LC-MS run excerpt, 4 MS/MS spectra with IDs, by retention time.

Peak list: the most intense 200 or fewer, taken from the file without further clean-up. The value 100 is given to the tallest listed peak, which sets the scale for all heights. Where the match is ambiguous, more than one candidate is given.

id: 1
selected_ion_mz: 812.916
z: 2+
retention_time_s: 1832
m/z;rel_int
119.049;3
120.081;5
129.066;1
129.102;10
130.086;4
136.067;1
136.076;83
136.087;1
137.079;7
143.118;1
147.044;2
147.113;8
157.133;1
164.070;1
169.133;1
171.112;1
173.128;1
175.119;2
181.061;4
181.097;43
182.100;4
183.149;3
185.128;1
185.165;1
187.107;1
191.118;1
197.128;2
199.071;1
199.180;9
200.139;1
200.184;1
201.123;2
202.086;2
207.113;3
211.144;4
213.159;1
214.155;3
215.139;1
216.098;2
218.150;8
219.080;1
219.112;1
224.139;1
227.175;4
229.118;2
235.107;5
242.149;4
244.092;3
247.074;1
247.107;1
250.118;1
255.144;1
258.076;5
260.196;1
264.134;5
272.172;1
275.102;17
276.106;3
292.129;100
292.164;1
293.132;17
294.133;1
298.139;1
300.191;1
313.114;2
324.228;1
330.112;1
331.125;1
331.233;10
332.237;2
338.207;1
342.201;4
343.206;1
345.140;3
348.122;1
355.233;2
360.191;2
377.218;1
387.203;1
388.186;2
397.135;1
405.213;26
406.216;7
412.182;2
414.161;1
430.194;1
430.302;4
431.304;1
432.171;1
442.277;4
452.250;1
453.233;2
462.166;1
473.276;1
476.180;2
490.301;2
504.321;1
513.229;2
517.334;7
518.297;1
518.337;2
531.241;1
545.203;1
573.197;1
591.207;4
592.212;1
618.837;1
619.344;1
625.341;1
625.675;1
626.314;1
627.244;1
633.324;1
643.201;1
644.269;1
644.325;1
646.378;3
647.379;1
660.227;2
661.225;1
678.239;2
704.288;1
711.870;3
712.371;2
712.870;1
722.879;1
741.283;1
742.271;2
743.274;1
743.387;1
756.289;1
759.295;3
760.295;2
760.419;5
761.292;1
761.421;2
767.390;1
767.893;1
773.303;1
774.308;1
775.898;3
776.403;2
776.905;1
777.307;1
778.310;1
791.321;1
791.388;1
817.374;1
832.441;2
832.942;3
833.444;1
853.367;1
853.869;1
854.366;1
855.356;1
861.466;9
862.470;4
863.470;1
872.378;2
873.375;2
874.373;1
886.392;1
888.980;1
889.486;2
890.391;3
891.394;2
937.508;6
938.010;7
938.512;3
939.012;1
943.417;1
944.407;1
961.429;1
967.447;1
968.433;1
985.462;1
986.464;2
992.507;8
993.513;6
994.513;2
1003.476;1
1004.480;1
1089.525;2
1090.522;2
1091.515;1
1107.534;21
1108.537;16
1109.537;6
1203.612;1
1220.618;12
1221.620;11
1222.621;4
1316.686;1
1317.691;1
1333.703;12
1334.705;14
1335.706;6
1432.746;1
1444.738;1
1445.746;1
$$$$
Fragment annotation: 147.113 [y1 +K]; 218.150 [y2 +A]; 331.233 [y3 +L]; 430.302 [y4 +V]; 517.334 [y5 +S]; 646.378 [y6 +E]; 760.419 [y7 +N]; 861.466 [y8 +T]; 992.507 [y9 +M]; 1107.534 [y10 +D]; 1220.618 [y11 +I]; 1333.703 [y12 +L]; 292.129 [b2 +YQ]; 405.213 [b3 +L]; 518.297 [b4 +I]; 633.324 [b5 +D]; 129.102 [y1-H2O]; 130.086 [y1-NH3]; 200.139 [y2-H2O]; 201.123 [y2-NH3]; 743.387 [y7-NH3]; 1089.525 [y10-H2O]; 1316.686 [y12-NH3]; 1444.738 [y13-NH3]; 275.102 [b2-NH3]; 387.203 [b3-H2O]; 388.186 [b3-NH3]; 264.134 [a2]; 377.218 [a3]; 490.301 [a4]; 157.133 [internal LA-CO]; 185.128 [internal LA]; 185.165 [internal VL-CO]; 187.107 [internal SV]; 199.180 [internal LI-CO]; 213.159 [internal VL]; 214.155 [internal QL-CO]; 216.098 [internal TN]; 219.080 [internal DM-CO]; 227.175 [internal LI]; 229.118 [internal ID]; 242.149 [internal QL]; 244.092 [internal NE]; 247.074 [internal DM]; 300.191 [internal SVL]; 313.114 [internal NES-H2O]; 330.112 [internal DMT-H2O]; 331.125 [internal NES]; 342.201 [internal LID]; 345.140 [internal TNE]; 348.122 [internal DMT]; 355.233 [internal QLI]; 430.194 [internal NESV]; 432.171 [internal TNES]; 462.166 [internal DMTN]; 476.180 [internal MTNE]; 136.076 [imm(Y)]; 137.079 [imm(Y) isotope]; 200.184 [internal LI-CO isotope]; 276.106 [b2-NH3 isotope]; 293.132 [b2 isotope]; 294.133 [b2 2nd isotope]; 332.237 [y3 isotope]; 343.206 [internal LID isotope]; 406.216 [b3 isotope]; 431.304 [y4 isotope]; 518.337 [y5 isotope]; 647.379 [y6 isotope]; 761.421 [y7 isotope]; 862.470 [y8 isotope]; 863.470 [y8 2nd isotope]; 993.513 [y9 isotope]; 994.513 [y9 2nd isotope]; 1090.522 [y10-H2O isotope]; 1108.537 [y10 isotope]; 1109.537 [y10 2nd isotope]; 1221.620 [y11 isotope]; 1222.621 [y11 2nd isotope]; 1317.691 [y12-NH3 isotope]; 1334.705 [y12 isotope]; 1335.706 [y12 2nd isotope]; 1445.746 [y13-NH3 isotope]
ID: YQLIDMTNESVLAK
Probability: 99%
Next best: none
Protein: Acetate kinase (ackA, O52594)

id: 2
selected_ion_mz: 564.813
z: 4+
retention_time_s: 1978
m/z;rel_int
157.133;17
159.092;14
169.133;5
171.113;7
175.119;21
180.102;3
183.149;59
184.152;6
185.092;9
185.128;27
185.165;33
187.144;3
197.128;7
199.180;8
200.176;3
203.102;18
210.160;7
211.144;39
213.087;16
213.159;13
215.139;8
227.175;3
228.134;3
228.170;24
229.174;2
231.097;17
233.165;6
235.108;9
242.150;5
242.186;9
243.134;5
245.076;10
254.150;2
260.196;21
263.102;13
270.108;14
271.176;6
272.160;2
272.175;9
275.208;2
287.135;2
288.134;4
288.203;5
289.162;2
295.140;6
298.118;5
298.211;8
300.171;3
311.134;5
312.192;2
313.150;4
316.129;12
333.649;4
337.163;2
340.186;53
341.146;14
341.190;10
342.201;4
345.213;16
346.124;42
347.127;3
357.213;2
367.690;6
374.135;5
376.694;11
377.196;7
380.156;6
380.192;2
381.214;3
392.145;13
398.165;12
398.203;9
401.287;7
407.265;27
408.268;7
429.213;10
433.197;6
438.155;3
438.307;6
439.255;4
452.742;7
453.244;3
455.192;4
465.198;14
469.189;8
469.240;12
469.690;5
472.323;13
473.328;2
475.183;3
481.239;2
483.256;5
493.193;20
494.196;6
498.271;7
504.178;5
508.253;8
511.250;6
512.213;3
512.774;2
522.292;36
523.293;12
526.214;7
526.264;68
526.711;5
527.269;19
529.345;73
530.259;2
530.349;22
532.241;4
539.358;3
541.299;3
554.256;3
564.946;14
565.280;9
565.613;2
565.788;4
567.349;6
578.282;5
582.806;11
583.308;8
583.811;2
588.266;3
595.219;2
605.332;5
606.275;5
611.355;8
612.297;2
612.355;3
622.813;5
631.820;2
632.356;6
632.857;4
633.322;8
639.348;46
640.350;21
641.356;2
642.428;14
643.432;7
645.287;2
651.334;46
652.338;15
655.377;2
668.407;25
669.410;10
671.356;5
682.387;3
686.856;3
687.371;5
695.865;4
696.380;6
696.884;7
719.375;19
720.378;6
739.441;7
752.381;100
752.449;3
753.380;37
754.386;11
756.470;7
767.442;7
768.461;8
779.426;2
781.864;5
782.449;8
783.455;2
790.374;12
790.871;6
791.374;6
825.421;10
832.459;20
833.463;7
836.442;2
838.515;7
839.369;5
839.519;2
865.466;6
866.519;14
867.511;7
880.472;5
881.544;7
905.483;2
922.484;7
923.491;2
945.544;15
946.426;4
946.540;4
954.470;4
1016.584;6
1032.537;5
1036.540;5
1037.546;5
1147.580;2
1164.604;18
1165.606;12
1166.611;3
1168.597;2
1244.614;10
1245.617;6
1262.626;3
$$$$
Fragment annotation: 260.196 [y2 +IK]; 407.265 [y3 +F]; 522.292 [y4 +D]; 651.334 [y5 +E]; 752.381 [y6 +T]; 376.694 [y6++]; 865.466 [y7 +L]; 922.484 [y8 +G]; 1262.626 [y12]; 631.820 [y12++]; 695.865 [y13++ +K]; 228.170 [b2 +KV]; 438.307 [b4 +PL]; 567.349 [b5 +E]; 866.519 [b7 +WI]; 632.356 [b11++]; 696.380 [b13++ +AG]; 242.186 [y2-H2O]; 633.322 [y5-H2O]; 367.690 [y6-H2O++]; 452.742 [y8-H2O++]; 1032.537 [y10-H2O]; 1244.614 [y12-H2O]; 622.813 [y12-H2O++]; 686.856 [y13-H2O++]; 836.442 [y15-H2O++]; 210.160 [b2-H2O]; 211.144 [b2-NH3]; 200.176 [a2]; 539.358 [a5]; 838.515 [a7]; 242.150 [internal AGL]; 254.150 [internal GLT-H2O]; 270.108 [internal PDG]; 272.160 [internal GLT]; 340.186 [internal PLE]; 341.146 [internal PDGA]; 346.124 [internal TED]; 374.135 [internal EDF-H2O]; 392.145 [internal EDF]; 398.165 [internal PDGAG]; 398.203 [internal KPDG]; 429.213 [internal LEW]; 439.255 [internal VPLE]; 493.193 [internal TEDF]; 511.250 [internal PDGAGL]; 526.264 [internal PLEW]; 639.348 [internal PLEWI]; 767.442 [internal PLEWIK]; 159.092 [imm(W)]; 229.174 [b2 isotope]; 341.190 [internal PLE isotope]; 347.127 [internal TED isotope]; 377.196 [y6++ isotope]; 408.268 [y3 isotope]; 453.244 [y8-H2O++ isotope]; 494.196 [internal TEDF isotope]; 523.293 [y4 isotope]; 527.269 [internal PLEW isotope]; 632.857 [b11++ isotope]; 640.350 [internal PLEWI isotope]; 641.356 [internal PLEWI 2nd isotope]; 652.338 [y5 isotope]; 696.884 [b13++ isotope]; 753.380 [y6 isotope]; 754.386 [y6 2nd isotope]; 839.519 [a7 isotope]; 923.491 [y8 isotope]; 1245.617 [y12-H2O isotope]
ID: KVPLEWIKPDGAGLTEDFIK
Probability: 99%
Next best: none
Protein: Pyrophosphate--fructose 6-phosphate 1-phosphotransferase (pfp, A3DCA6)

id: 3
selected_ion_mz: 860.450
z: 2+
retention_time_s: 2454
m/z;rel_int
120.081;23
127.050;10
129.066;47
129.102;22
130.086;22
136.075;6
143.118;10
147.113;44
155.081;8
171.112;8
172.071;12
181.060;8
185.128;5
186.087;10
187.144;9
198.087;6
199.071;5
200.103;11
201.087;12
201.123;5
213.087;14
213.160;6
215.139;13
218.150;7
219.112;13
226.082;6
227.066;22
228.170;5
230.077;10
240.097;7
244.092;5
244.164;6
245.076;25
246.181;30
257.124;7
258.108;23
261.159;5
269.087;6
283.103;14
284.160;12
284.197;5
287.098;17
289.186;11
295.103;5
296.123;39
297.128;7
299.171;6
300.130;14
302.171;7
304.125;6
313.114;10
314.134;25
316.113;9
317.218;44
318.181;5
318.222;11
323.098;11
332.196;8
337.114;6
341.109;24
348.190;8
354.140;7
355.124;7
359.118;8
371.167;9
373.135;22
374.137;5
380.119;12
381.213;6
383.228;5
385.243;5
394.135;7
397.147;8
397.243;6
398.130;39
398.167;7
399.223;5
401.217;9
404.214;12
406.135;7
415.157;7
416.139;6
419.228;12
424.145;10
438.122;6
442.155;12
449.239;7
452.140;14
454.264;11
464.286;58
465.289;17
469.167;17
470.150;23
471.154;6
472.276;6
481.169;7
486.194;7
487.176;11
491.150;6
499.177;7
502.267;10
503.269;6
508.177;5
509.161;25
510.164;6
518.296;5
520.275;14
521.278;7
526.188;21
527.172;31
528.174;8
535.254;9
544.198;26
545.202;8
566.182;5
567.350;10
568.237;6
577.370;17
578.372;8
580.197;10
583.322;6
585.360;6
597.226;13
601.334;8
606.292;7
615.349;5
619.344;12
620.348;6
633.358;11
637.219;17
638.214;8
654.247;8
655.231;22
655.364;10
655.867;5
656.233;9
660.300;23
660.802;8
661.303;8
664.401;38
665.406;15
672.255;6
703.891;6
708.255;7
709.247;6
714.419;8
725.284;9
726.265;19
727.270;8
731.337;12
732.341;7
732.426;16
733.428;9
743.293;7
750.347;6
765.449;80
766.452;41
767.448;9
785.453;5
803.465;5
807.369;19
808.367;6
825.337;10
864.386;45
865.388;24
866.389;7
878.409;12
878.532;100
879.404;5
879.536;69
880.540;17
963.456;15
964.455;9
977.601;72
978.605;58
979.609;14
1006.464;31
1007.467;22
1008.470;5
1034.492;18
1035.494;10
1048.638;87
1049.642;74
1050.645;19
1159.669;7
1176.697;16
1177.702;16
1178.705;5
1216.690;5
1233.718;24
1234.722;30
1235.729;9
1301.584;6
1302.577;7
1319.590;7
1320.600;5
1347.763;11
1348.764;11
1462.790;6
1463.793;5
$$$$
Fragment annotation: 147.113 [y1 +K]; 246.181 [y2 +V]; 317.218 [y3 +A]; 464.286 [y4 +F]; 577.370 [y5 +L]; 664.401 [y6 +S]; 765.449 [y7 +T]; 878.532 [y8 +I]; 977.601 [y9 +V]; 1048.638 [y10 +A]; 1176.697 [y11 +Q]; 1233.718 [y12 +G]; 1347.763 [y13 +N]; 1462.790 [y14 +D]; 129.066 [b2 +GA]; 258.108 [b3 +E]; 373.135 [b4 +D]; 487.176 [b5 +N]; 544.198 [b6 +G]; 672.255 [b7 +Q]; 743.293 [b8 +A]; 129.102 [y1-H2O]; 130.086 [y1-NH3]; 228.170 [y2-H2O]; 1159.669 [y11-NH3]; 1216.690 [y12-NH3]; 240.097 [b3-H2O]; 355.124 [b4-H2O]; 469.167 [b5-H2O]; 470.150 [b5-NH3]; 526.188 [b6-H2O]; 527.172 [b6-NH3]; 654.247 [b7-H2O]; 655.231 [b7-NH3]; 725.284 [b8-H2O]; 726.265 [b8-NH3]; 825.337 [b9-NH3]; 143.118 [internal AV-CO]; 171.112 [internal AV]; 172.071 [internal NG]; 186.087 [internal GQ]; 187.144 [internal IT-CO]; 201.087 [internal AE]; 201.123 [internal SL]; 213.160 [internal VI]; 215.139 [internal IT]; 219.112 [internal FA]; 227.066 [internal ED-H2O]; 230.077 [internal DN]; 245.076 [internal ED]; 257.124 [internal GQA]; 261.159 [internal LF]; 284.160 [internal ITS-H2O]; 284.197 [internal AVI]; 287.098 [internal DNG]; 299.171 [internal QAV]; 300.130 [internal NGQ]; 302.171 [internal ITS]; 316.113 [internal AED]; 318.181 [internal FAV]; 332.196 [internal LFA]; 341.109 [internal EDN-H2O]; 348.190 [internal SLF]; 359.118 [internal EDN]; 371.167 [internal NGQA]; 385.243 [internal AVIT]; 415.157 [internal DNGQ]; 416.139 [internal EDNG]; 419.228 [internal SLFA]; 449.239 [internal TSLF]; 120.081 [imm(F)]; 318.222 [y3 isotope]; 374.137 [b4 isotope]; 465.289 [y4 isotope]; 471.154 [b5-NH3 isotope]; 528.174 [b6-NH3 isotope]; 545.202 [b6 isotope]; 578.372 [y5 isotope]; 656.233 [b7-NH3 isotope]; 665.406 [y6 isotope]; 727.270 [b8-NH3 isotope]; 766.452 [y7 isotope]; 767.448 [y7 2nd isotope]; 879.536 [y8 isotope]; 880.540 [y8 2nd isotope]; 978.605 [y9 isotope]; 979.609 [y9 2nd isotope]; 1049.642 [y10 isotope]; 1050.645 [y10 2nd isotope]; 1177.702 [y11 isotope]; 1178.705 [y11 2nd isotope]; 1234.722 [y12 isotope]; 1235.729 [y12 2nd isotope]; 1348.764 [y13 isotope]; 1463.793 [y14 isotope]
ID: GAEDNGQAVITSLFAVK
Probability: 99%
Next best: none
Protein: Succinyl-diaminopimelate desuccinylase (COPRO5265_0246, B5Y767)
Probable co-eluting peptide: AGAAEM[Oxidation]LAFQPDTIIAVGGGSAMDAAK (3+, m/z 860.42): 200.103 [b3]; 218.150 [y2]; 289.186 [y3]; 404.214 [y4]; 535.254 [y5]; 606.292 [y6]; 660.300 [b7]; 731.337 [b8]; 750.347 [y8]; 807.369 [y9]; 864.386 [y10]; 878.409 [b9]; 963.456 [y11]; 1006.464 [b10]; 1034.492 [y12]; 1319.590 [b13]

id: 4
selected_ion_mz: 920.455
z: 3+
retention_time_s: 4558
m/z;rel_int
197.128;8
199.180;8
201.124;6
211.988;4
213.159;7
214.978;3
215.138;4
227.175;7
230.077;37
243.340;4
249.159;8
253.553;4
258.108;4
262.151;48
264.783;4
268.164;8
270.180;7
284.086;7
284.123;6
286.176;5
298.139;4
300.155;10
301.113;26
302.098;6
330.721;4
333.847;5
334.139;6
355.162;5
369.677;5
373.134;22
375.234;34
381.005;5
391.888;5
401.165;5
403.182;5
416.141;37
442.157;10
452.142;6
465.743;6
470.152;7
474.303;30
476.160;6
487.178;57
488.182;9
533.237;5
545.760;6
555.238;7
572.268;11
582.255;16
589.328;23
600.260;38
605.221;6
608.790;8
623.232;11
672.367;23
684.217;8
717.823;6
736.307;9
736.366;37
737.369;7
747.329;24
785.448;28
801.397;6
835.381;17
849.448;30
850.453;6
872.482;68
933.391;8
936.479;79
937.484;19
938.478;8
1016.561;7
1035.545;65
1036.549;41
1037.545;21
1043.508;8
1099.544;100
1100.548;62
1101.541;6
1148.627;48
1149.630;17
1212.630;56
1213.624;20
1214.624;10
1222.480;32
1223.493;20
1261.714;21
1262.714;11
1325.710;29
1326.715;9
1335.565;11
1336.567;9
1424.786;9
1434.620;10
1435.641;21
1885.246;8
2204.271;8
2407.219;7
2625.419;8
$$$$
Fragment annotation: 262.151 [y2 +SR]; 375.234 [y3 +L]; 474.303 [y4 +V]; 589.328 [y5 +D]; 736.366 [y6 +M[Oxidation]]; 849.448 [y7 +L]; 936.479 [y8 +S]; 1099.544 [y9 +Y]; 1212.630 [y10 +L]; 1325.710 [y11 +L]; 1424.786 [y12 +V]; 230.077 [b2 +ND]; 301.113 [b3 +A]; 416.141 [b4 +D]; 487.178 [b5 +A]; 600.260 [b6 +I]; 747.329 [b7 +F]; 933.391 [b9 +GE]; 1222.480 [b12 +SSD]; 1335.565 [b13 +L]; 672.367 [y6-CH4SO]; 785.448 [y7-CH4SO]; 872.482 [y8-CH4SO]; 1035.545 [y9-CH4SO]; 1148.627 [y10-CH4SO]; 1261.714 [y11-CH4SO]; 284.086 [b3-NH3]; 470.152 [b5-NH3]; 582.255 [b6-H2O]; 572.268 [a6]; 199.180 [internal LL-CO]; 201.124 [internal SL]; 213.159 [internal LV]; 227.175 [internal LL]; 258.108 [internal ADA]; 300.155 [internal DAI]; 302.098 [internal DAD]; 334.139 [internal FGE]; 373.134 [internal DADA]; 403.182 [internal SSDL]; 488.182 [b5 isotope]; 737.369 [y6 isotope]; 850.453 [y7 isotope]; 937.484 [y8 isotope]; 1036.549 [y9-CH4SO isotope]; 1037.545 [y9-CH4SO 2nd isotope]; 1100.548 [y9 isotope]; 1149.630 [y10-CH4SO isotope]; 1213.624 [y10 isotope]; 1214.624 [y10 2nd isotope]; 1223.493 [b12 isotope]; 1262.714 [y11-CH4SO isotope]; 1326.715 [y11 isotope]; 1336.567 [b13 isotope]
ID: NDADAIFGESSDLVLLYSLM[Oxidation]DVLSR
Probability: 99%
Next best: none
Protein: Uncharacterized protein (COPRO5265_1216, B5Y9S5)

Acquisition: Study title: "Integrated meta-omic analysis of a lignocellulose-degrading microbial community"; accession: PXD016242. Sample details: organism: SEM1b microbial consortium (Ruminiclostridium thermocellum, Coprothermobacter proteolyticus, Methanothermobacter thermautotrophicus and others); material: cells from culture; medium: spruce cellulose medium; time: 18 h. The digest was prepared with trypsin. Peptides were fragmented with HCD and the spectra were recorded on Q Exactive.